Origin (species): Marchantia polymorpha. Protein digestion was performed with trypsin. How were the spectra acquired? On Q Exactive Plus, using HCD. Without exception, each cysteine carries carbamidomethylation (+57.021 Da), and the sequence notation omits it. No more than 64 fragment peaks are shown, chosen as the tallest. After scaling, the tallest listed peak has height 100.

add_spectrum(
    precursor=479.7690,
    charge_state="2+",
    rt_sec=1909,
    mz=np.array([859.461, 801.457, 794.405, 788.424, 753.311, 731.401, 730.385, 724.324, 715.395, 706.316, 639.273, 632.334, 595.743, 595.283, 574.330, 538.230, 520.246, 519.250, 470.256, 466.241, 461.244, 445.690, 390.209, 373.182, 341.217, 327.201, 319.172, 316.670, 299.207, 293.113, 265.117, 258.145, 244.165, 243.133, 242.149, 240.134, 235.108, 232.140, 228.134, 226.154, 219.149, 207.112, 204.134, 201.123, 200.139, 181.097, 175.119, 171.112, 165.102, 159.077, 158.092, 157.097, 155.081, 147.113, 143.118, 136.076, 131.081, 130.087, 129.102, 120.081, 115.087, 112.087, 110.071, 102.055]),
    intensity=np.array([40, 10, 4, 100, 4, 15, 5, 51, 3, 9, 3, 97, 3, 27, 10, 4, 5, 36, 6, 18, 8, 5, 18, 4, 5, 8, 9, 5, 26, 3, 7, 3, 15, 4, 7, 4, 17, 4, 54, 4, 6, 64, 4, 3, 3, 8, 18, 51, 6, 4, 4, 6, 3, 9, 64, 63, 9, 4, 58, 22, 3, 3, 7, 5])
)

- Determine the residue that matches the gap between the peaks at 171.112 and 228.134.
  The separation is 57.022, consistent with glycine (G) at residue mass 57.021.

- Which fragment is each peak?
  175.119: y1+, 390.209: y3+, 519.250: y4+, 632.334: y5+, 316.670: y5++, 731.401: y6+, 788.424: y7+, 859.461: y8+, 171.112: b2+, 228.134: b3+, 327.201: b4+, 158.092: y1-NH3+, 373.182: y3-NH3+, 143.118: a2+, 200.139: a3+, 299.207: a4+, 129.102: internal-GV-CO, 157.097: internal-GV, 243.133: internal-LE, 341.217: internal-AGVL, 102.055: Imm-E, 112.087: Imm-R-NH3

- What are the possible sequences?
  VAGVLETNR - very strong, 99%

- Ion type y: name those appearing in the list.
  y1, y3, y4, y5, y6, y7 and y8.

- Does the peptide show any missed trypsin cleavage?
  There are none.

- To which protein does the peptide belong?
  26S proteasome regulatory subunit RPN7 (AXG93_2018s1130, A0A176WFP0), residues 352 to 360.